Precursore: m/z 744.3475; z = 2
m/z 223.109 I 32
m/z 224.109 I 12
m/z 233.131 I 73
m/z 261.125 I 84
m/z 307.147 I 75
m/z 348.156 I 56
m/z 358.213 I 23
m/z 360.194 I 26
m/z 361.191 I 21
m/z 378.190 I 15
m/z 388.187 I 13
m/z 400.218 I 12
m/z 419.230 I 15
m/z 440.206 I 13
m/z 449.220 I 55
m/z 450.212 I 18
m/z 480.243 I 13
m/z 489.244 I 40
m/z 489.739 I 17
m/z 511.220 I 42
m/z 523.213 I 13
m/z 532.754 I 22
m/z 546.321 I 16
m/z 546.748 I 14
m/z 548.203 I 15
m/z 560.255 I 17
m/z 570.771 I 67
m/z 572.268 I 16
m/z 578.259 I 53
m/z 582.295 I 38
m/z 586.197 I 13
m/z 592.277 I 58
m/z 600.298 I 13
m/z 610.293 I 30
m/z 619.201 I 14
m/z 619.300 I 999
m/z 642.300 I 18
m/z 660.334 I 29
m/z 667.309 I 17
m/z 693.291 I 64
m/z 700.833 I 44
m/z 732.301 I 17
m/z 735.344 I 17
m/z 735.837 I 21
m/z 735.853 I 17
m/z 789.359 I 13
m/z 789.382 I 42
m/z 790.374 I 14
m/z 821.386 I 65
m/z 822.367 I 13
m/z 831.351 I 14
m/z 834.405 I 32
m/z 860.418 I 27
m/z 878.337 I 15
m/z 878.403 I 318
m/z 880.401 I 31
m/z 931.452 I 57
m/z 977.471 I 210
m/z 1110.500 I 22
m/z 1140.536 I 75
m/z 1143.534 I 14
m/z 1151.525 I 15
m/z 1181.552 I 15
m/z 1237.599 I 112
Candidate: SYPYVGKDEAAC[+57.0215]K [0.99]
PTMs: carbamidomethylation on C12
Chemical formula: C65H98N16O22S
Theoretical neutral mass: 1486.6762 Da
Mass error: +2.8 ppm
Share of listed intensity explained: 82%
Bonds covered: 11 of 12
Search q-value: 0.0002
Observed mass: 1486.680 Da
Residues whose order the peaks leave open: C12-K13
Peak assignments:
- 307.147: y(2)
- 449.220: y(4)
- 578.259: y(5)
- 693.291: y(6)
- 821.386: y(7)
- 878.403: y(8)
- 977.471: y(9)
- 489.244: y(9)(2+)
- 1140.536: y(10)
- 570.771: y(10)(2+)
- 1237.599: y(11)
- 619.300: y(11)(2+)
- 700.833: y(12)(2+)
- 348.156: b(3)
- 511.220: b(4)
- 610.293: b(5)
- 667.309: b(6)
- 1110.500: b(10)
- 1181.552: b(11)
- 560.255: y(5)-H2O
- 480.243: y(9)-H2O(2+)
- 592.277: b(5)-H2O
- 546.748: b(10)-H2O(2+)
- 223.109: a(2)
- 582.295: a(5)
- 735.344: p-H2O(2+)
- 735.837: p-NH3(2+)
- 233.131: internal YP-CO
- 261.125: internal YP
- 360.194: internal PYV
- 400.218: internal VGKD
- 660.334: internal PYVGKD

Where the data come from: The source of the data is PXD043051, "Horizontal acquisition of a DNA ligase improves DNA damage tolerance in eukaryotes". Organism(s): Adineta vaga. Conditions of this sample: material: whole animal soluble protein extract. Digestion enzyme: trypsin. Analysis was carried out on timsTOF Pro.